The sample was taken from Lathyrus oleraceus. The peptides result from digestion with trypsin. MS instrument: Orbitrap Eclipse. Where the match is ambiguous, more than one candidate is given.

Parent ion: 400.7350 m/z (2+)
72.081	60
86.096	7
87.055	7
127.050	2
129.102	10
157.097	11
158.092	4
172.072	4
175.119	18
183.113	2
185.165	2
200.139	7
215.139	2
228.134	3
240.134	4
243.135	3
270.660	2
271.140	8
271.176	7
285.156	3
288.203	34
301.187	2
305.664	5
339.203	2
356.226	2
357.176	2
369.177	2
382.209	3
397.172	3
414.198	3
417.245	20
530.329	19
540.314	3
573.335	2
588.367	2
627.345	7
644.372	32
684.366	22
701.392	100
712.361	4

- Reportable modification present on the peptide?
  None to report.

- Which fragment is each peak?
  175.119 y1 | 288.203 y2 | 417.245 y3 | 530.329 y4 | 644.372 y5 | 701.392 y6 | 157.097 b2 | 271.140 b3 | 158.092 y1-NH3 | 271.176 y2-NH3 | 627.345 y5-NH3 | 684.366 y6-NH3 | 129.102 a2 | 172.072 internal-GN | 200.139 internal-NL-CO | 215.139 internal-LE-CO | 228.134 internal-NL | 243.135 internal-LE | 285.156 internal-GNL | 357.176 internal-NLE | 414.198 internal-GNLE | 72.081 V immonium | 86.096 L/I immonium | 87.055 N immonium

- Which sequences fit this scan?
  VGNLELR, probability 0.99

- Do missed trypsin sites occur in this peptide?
  None were missed.

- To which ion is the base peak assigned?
  m/z 701.392: y6, the last 6 residues (GNLELR), charge 1+.

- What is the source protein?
  Uncharacterized protein (KIW84_064008, A0A9D4WBJ9, Pisum sativum), residues 478 to 484.